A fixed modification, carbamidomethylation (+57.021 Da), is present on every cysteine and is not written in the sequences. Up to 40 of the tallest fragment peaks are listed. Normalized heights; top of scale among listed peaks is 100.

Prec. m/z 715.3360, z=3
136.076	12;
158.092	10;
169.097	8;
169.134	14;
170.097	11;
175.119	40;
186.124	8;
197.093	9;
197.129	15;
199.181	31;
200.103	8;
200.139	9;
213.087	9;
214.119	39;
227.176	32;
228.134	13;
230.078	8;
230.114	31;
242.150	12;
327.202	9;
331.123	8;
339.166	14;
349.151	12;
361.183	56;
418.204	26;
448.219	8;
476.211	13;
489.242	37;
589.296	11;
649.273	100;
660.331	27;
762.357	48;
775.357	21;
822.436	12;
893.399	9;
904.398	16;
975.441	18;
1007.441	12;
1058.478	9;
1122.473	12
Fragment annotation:
y1 +R 175.12
y3 +GE 361.18
y4 +G 418.20
y5 +A 489.24
y6 +C 649.27
y7 +I 762.36
y8 +M 893.40
y9 +N 1007.44
y10 +D 1122.47
b2 +VN 214.12
b3 +I 327.20
y1-NH3 158.09
b2-NH3 197.09
a2 186.12
internal-NI-CO 200.14
internal-NI 228.13
internal-DN 230.08
internal-TDN 331.12
internal-NSF 349.15
internal-NSFV 448.22
Plausible peptides:
* VNINSFVFTDNMICAGGER (99%)
Modifications: only the fixed ones; Chemical formula: C91H142N26O30S2; Calculated mass: 2142.9827 Da; Precursor error: +1.6 ppm; Matched intensity: 59%; Species: Equus caballus; Measured neutral mass: 2142.986 Da
Probably mixed in: ILLQGTPVAQM(+15.99)AEDAIDGER (3+, m/z 715.03): b2 227.18, y4 476.21, y5 589.30, y6 660.33, y7 775.36, y8 904.40, y9 975.44

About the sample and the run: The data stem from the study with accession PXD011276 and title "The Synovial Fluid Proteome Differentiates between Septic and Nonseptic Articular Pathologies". Sampled organism(s): Equus caballus. Experimental condition: material: synovial fluid; health: healthy; collection: post mortem, abattoir; extract: ProteoMiner low-abundance protein enrichment, on-bead tryptic digest. The proteins were cleaved with trypsin. Measurements were performed with Q Exactive as the instrument.